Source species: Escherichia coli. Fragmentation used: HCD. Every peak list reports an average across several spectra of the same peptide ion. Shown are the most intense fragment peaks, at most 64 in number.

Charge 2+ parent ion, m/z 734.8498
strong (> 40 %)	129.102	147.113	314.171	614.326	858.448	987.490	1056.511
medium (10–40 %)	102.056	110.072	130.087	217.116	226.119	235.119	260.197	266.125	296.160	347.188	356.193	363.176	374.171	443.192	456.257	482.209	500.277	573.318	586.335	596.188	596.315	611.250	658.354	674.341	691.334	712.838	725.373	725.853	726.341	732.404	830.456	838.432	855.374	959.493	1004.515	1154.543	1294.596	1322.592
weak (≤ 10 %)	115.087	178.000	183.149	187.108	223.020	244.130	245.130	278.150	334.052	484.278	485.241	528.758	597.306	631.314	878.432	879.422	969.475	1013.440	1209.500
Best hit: RAVEGTPFEC(cys)LK (high, 99%)
Mods: cysteinylation on C10
Formula: C62H101N17O20S2
Share of listed intensity explained: 54%
Bond coverage: 7 of 11
Species: Escherichia coli
Ions assigned: y1 = 147.113; y2 = 260.197; y3 = 482.209; y4 = 611.250; y6 = 855.374; y8 = 1013.440; b4 = 456.257; b6 = 614.326; b7(2+) = 356.193; b8 = 858.448; b9 = 987.490; b10 = 1209.500; b11 = 1322.592; y1-18 = 129.102; y1-17 = 130.087; b6-18 = 596.315; b7-18(2+) = 347.188; b9-18 = 969.475; b9-18(2+) = 485.241; a6 = 586.335; a8 = 830.456; a9 = 959.493; a11 = 1294.596; prec-17(2+) = 726.341; int PF = 245.130; int PFE = 374.171; int PFEC(cys) = 596.188; imm E = 102.056